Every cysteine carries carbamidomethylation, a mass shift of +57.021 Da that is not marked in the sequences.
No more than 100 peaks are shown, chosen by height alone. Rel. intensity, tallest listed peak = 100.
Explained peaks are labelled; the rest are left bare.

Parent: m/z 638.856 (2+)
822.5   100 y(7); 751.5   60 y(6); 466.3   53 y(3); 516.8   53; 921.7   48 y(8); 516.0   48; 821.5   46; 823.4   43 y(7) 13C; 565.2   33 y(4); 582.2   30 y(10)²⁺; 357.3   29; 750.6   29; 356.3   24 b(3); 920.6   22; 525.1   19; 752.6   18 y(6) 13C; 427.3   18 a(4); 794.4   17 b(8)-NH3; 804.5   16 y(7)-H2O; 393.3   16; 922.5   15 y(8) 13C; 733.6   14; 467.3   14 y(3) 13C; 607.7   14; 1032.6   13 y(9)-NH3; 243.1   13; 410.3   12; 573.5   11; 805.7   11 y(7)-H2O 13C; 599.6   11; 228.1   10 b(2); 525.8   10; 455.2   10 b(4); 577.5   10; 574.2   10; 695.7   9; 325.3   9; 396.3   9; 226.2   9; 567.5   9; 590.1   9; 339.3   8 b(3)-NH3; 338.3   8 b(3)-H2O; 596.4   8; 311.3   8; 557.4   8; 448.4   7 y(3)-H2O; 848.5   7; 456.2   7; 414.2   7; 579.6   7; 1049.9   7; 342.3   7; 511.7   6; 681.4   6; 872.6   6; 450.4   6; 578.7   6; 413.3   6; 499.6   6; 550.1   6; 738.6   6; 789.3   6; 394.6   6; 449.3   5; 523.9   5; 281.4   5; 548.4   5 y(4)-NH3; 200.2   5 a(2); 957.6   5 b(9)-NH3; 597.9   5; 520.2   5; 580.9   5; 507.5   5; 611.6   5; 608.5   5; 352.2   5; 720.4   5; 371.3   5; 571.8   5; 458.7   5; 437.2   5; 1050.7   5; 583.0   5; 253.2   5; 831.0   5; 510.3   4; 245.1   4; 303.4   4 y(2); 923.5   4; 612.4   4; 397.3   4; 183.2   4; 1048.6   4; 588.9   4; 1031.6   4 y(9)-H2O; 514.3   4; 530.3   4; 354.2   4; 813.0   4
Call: LNQVAN[+0.9840]AVYKR (likely); else LNQ[+0.9840]VANAVYKR (long shot); else LN[+0.9840]QVANAVYKR (long shot)
The peaks do not settle the modification site.

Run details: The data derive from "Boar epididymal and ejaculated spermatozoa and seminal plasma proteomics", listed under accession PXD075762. organism=Sus scrofa domesticus. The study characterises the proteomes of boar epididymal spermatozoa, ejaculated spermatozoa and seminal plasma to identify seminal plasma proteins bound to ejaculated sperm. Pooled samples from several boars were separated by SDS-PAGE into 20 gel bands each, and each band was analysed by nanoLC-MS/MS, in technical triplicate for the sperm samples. Digestion: trypsin. The fragmentation method was CID, and the measurements were made on LTQ Orbitrap Velos. Fragment masses are of low resolution, good to about 0.5 m/z.